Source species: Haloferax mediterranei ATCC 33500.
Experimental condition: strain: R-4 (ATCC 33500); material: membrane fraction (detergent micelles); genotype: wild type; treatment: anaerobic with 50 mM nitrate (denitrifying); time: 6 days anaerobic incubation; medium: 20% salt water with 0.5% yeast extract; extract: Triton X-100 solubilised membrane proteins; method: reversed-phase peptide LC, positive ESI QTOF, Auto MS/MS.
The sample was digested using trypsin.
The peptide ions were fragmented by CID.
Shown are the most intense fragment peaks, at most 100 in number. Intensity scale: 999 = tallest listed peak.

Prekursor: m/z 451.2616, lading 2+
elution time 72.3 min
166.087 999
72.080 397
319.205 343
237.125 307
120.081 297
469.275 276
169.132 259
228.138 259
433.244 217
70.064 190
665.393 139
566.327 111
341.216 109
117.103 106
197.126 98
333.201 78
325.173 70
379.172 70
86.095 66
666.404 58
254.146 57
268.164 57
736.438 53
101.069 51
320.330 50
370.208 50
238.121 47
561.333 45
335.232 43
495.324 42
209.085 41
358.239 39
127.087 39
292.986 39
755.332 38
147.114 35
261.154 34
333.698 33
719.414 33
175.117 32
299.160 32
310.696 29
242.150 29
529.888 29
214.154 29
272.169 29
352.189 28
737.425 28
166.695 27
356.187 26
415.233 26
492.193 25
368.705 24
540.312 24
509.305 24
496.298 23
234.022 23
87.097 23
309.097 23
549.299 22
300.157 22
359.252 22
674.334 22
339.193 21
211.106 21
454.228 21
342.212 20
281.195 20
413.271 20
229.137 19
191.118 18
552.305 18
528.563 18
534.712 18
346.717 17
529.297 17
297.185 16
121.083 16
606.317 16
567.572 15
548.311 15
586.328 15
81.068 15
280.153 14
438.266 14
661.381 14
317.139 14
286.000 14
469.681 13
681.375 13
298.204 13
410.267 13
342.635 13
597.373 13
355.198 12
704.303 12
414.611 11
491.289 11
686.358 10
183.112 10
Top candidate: VQLQPVAF
Est. probability: 95%
Monoisotopic mass: 900.5069 Da | Precursor error: +1.9 ppm | Bond coverage: 6 of 7 | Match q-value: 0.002 | Source protein: Small ribosomal subunit protein eS1 (rps3AR, I3R3R3) | Position in protein: 114-121 | Taxon: Haloferax mediterranei | Precursor neutral mass: 900.509 Da
Marked peaks: 70.06 -> imm. P, 72.08 -> imm. V, 86.10 -> imm. L/I, 120.08 -> imm. F, 121.08 -> imm. F+i, 166.09 -> y1, 211.11 -> b2-17, 214.15 -> int QL-28, 228.14 -> b2, 237.13 -> y2, 242.15 -> int QL, 268.16 -> int PVA, 341.22 -> b3, 370.21 -> int QLQ, 415.23 -> y4-18, 433.24 -> y4, 469.28 -> b4, 548.31 -> b5-18, 549.30 -> b5-17, 566.33 -> b5, 665.39 -> b6, 719.41 -> b7-17, 736.44 -> b7